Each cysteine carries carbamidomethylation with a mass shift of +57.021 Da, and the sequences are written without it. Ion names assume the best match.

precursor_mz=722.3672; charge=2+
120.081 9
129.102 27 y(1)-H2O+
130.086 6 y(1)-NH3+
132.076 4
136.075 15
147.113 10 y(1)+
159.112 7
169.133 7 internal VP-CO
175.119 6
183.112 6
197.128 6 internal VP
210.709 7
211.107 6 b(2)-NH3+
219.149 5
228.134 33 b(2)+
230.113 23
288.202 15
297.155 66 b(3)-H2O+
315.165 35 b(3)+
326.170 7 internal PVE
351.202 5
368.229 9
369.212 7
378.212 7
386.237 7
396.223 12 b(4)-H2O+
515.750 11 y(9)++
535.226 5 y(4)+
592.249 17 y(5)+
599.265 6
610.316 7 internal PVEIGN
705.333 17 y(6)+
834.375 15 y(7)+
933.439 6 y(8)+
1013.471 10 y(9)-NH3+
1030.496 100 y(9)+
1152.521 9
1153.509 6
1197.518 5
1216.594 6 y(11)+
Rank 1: LNSVPVEIGNCNK
Estimated probability: 0.99
Mods: only the fixed ones
Formula: C60H102N18O21S
Calculated mass: 1442.7188 Da
Precursor mass error: +0.7 ppm
Explained intensity: 72%
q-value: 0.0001

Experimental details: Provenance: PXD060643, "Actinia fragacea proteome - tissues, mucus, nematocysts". Taxonomy: Actinia fragacea. Experimental condition: material: nematocysts; extract: SDT buffer protein extract, trypsin digest. Protein cleavage by trypsin. The instrument used was Q Exactive HF.